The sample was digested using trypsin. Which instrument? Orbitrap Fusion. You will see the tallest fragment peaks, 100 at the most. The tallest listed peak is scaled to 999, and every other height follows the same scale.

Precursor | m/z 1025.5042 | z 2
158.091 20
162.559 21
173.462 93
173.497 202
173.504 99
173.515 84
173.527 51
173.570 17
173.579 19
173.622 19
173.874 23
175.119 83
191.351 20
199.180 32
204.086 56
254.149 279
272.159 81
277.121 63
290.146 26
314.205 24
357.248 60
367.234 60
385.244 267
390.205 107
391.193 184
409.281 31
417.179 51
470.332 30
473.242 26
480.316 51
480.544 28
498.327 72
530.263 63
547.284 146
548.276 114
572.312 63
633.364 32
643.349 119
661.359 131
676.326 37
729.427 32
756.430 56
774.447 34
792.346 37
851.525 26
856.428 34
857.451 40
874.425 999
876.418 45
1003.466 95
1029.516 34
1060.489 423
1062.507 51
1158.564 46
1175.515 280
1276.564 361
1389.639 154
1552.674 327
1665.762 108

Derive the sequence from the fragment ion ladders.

Given a precursor m/z of 1025.5042 and a charge of 2+, the neutral mass equals 2048.994 Da.

y ions, from the C-terminus, starting at water plus a proton (19.018):
y1 175.119: +156.101 = R
y2 290.146: +115.027 = D
y3 391.193: +101.047 = T
y ion 547.284: +156.091 = a gap (could be R, or G + V, in either order)
y ion 676.326: +129.042 = E
y ion 874.425: +198.099 = a gap (could be P + T, in either order)
y ion 1003.466: +129.041 = E
y ion 1060.489: +57.023 = G
y ion 1175.515: +115.026 = D
y ion 1276.564: +101.049 = T
y ion 1389.639: +113.075 = L/I
y ion 1552.674: +163.035 = M(+31.99)
y ion 1665.762: +113.088 = L/I
From the final y ion to the full peptide (MH+): 384.24 = a gap that this step does not resolve

In the b series, reading runs from the N-terminus and begins at a proton (1.007):
b ion 272.159: +271.152 = a gap that this step does not resolve
b ion 385.244: +113.085 = L/I
b ion 498.327: +113.083 = L/I
b ion 661.359: +163.032 = M(+31.99)
b ion 774.447: +113.088 = L/I

Putting the steps together: [271.152 Da]LLM(+31.99)LTDGE[198.099 Da]E[156.091 Da]TDR. This is not a full sequence. L = Leu or Ile.

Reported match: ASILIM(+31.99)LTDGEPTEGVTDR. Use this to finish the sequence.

271.152: ASI, 271.153 by calculation
198.099: PT, 198.100 by calculation
156.091: GV, 156.090 by calculation
The whole peptide comes to 2048.994 Da, against 2048.994 measured.

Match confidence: probable
Fragment annotation: y1-NH3 = 158.091; y1 = 175.119; b3-H2O = 254.149; b3 = 272.159; internal IM(+31.99) = 277.121; y2 = 290.146; internal SIL = 314.205; a4 = 357.248; b4-H2O = 367.234; b4 = 385.244; internal LIM(+31.99) = 390.205; y3 = 391.193; a5 = 470.332; b5-H2O = 480.316; b5 = 498.327; y5 = 547.284; a6 = 633.364; b6-H2O = 643.349; b6 = 661.359; y6 = 676.326; b7-H2O = 756.430; b7 = 774.447; y8 = 874.425; y9 = 1003.466; y10 = 1060.489; b11-H2O = 1158.564; y11 = 1175.515; y12 = 1276.564; y13 = 1389.639; y14 = 1552.674; y15 = 1665.762